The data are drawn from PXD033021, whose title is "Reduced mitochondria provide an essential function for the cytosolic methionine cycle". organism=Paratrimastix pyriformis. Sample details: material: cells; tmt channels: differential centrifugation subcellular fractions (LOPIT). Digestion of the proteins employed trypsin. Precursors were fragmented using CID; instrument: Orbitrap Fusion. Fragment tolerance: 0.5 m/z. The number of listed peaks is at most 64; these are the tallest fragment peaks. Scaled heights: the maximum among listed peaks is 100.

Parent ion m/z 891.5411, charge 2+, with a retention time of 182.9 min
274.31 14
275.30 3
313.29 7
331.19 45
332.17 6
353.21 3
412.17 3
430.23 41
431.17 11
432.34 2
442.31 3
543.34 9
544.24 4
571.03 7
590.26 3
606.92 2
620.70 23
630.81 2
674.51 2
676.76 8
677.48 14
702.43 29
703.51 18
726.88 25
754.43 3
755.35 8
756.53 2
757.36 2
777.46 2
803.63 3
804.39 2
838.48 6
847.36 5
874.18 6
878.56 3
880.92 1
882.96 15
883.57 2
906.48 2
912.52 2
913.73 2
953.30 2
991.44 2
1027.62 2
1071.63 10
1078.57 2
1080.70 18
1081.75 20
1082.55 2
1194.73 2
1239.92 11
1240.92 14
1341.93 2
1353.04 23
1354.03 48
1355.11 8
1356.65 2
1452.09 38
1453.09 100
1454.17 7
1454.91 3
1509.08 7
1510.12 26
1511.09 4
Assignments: {"y3": 274.31, "y4-H2O": 313.29, "y4": 331.19, "y5-H2O": 412.17, "y5": 430.23, "y5 isotope": 431.17, "b2": 442.31, "y6": 543.34, "y6 isotope": 544.24, "b4": 702.43, "p-H2O^2+": 882.96, "y11": 1080.70, "b9": 1239.92, "b10": 1353.04, "b11": 1452.09, "b12": 1509.08}
Peptide: [+229.1629]-LVFIPINNVIVGPSA (very strong, 99%)
Mods: a TMT 6/10/11-plex tag on the N-terminus
Molecular formula: C82[13C]4H141N18[15N]O21
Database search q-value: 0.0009
Species: Paratrimastix pyriformis
Measured neutral mass: 1781.068 Da
Residues whose order the peaks leave open: L1-V2, F3-I4, P5-V9, P13-A15